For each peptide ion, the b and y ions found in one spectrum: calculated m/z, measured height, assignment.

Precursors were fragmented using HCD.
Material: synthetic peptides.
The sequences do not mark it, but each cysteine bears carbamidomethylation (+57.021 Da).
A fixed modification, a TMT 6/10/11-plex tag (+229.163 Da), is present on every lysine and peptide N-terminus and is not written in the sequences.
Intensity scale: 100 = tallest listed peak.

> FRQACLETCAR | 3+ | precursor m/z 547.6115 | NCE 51
175.1190[100] = y1 | 246.1561[31] = y2 | 267.1735[20] = b2²⁺ |
331.2028[11] = b3²⁺ | 366.7213[11] = b4²⁺ | 377.2386[33] = b1 |
406.1867[17] = y3 | 446.7367[36] = b5²⁺ | 503.2787[10] = b6²⁺ |
507.2344[46] = y4 | 533.3397[37] = b2 | 567.8000[15] = b7²⁺ |
636.2770[30] = y5 | 732.4354[5] = b4 | 749.3610[14] = y6 |
909.3917[8] = y7 | 980.4288[10] = y8

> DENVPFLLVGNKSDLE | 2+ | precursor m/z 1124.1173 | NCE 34
345.1971[24] = b1 | 474.2397[25] = b2 | 588.2827[100] = b3 |
687.3511[91] = b4 | 784.4039[4] = b5 | 820.4614[9] = y5 |
893.0192[7] = b12²⁺ | 931.4723[13] = b6 | 934.5043[8] = y6 |
936.5352[4] = b13²⁺ | 991.5258[36] = y7 | 994.0486[34] = b14²⁺ |
1044.5563[16] = b7 | 1050.5907[6] = b15²⁺ | 1090.5941[18] = y8 |
1157.6404[13] = b8 | 1203.6782[13] = y9 | 1256.7089[8] = b9 |
1313.7302[1] = b10 | 1316.7623[6] = y10 | 1427.7732[1] = b11 |
1463.8307[2] = y11 | 1560.8834[33] = y12 | 1659.9519[2] = y13 |
1773.9949[1] = y14

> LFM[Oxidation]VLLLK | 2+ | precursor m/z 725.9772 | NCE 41
343.2543[100] = b1 | 376.2757[93] = y1 | 489.3598[62] = y2 |
490.3227[61] = b2 | 602.4438[50] = y3 | 637.3581[19] = b3 |
715.5280[46] = y4 | 736.4265[12] = b4 | 814.5963[21] = y5 |
849.5106[11] = b5 | 962.5946[8] = b6 | 1075.6787[3] = b7 |
1108.7002[2] = y7

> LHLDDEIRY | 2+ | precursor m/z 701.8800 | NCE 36
182.0812[6] = y1 | 338.1823[12] = y2 | 343.2543[72] = b1 |
348.1716[6] = y5²⁺ | 354.7157[13] = b4²⁺ | 412.2292[51] = b5²⁺ |
451.2664[88] = y3 | 476.7505[44] = b6²⁺ | 480.3132[55] = b2 |
530.7565[19] = y8²⁺ | 533.2925[13] = b7²⁺ | 580.3090[79] = y4 |
593.3973[24] = b3 | 611.3431[18] = b8²⁺ | 695.3359[94] = y5 |
708.4242[64] = b4 | 810.3629[33] = y6 | 823.4511[99] = b5 |
923.4469[47] = y7 | 952.4937[100] = b6 | 1060.5059[97] = y8 |
1065.5778[20] = b7

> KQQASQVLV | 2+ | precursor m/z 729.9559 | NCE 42
231.1703[6] = y2 | 457.7948[27] = b4²⁺ | 458.2973[8] = y4 |
501.3109[60] = b5²⁺ | 565.3401[100] = b6²⁺ | 587.4281[8] = b1 |
614.8743[15] = b7²⁺ | 671.4164[1] = b8²⁺ | 715.4867[5] = b2 |
843.5453[8] = b3 | 914.5824[4] = b4 | 1001.6144[9] = b5 |
1129.6730[7] = b6 | 1228.7413[1] = b7

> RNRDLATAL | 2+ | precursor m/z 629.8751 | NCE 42
132.1019[32] = y1 | 203.1390[38] = y2 | 304.1867[8] = y3 |
386.2248[100] = b4²⁺ | 386.2713[20] = b1 | 442.7668[22] = b5²⁺ |
478.2854[22] = b6²⁺ | 500.3142[18] = b2 | 528.8092[30] = b7²⁺ |
564.3278[27] = b8²⁺ | 656.4153[5] = b3 | 759.4359[8] = y7 |
873.4789[18] = y8

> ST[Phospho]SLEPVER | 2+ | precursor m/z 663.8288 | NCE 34
175.1190[71] = y1 | 304.1616[7] = y2 | 317.2022[19] = b1 |
403.2299[2] = y3 | 498.2162[25] = b2 | 500.2827[100] = y4 |
585.2483[4] = b3 | 629.3253[15] = y5 | 698.3323[7] = b4 |
742.4094[9] = y6 | 827.3749[33] = b5 | 829.4414[62] = y7 |
1023.4961[3] = b7 | 1152.5387[5] = b8